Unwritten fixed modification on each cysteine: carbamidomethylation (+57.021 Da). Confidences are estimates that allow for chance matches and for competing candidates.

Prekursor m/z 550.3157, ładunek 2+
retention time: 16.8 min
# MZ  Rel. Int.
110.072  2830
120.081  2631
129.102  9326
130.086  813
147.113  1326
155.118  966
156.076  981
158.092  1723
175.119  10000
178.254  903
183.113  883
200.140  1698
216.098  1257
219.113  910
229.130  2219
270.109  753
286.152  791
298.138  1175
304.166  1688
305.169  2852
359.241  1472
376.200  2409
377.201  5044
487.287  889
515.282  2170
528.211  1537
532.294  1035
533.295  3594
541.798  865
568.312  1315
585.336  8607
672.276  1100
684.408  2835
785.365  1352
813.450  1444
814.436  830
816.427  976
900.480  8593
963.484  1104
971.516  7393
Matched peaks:
| m/z | ion |
|---|---|
| 175.119 | y1 |
| 359.241 | y3 |
| 585.336 | y5 |
| 684.408 | y6 |
| 813.450 | y7 |
| 900.480 | y8 |
| 971.516 | y9 |
| 200.140 | b2 |
| 515.282 | b5 |
| 158.092 | y1-NH3 |
| 568.312 | y5-NH3 |
| 183.113 | b2-NH3 |
| 487.287 | a5 |
| 541.798 | precursor-NH3(2+) |
| 298.138 | int(PEA) |
Rank 1: KASEVPEAIR
Reliability: very likely
Theoretical neutral mass: 1098.6033 Da
Matched intensity: 51%
Measured neutral mass: 1098.617 Da

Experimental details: The specimen is from Moorella thermoacetica ATCC 39073. Sample conditions: strain: ATCC 39073. Proteins were proteolysed with trypsin. Data were collected with HCD fragmentation on Orbitrap Fusion Lumos.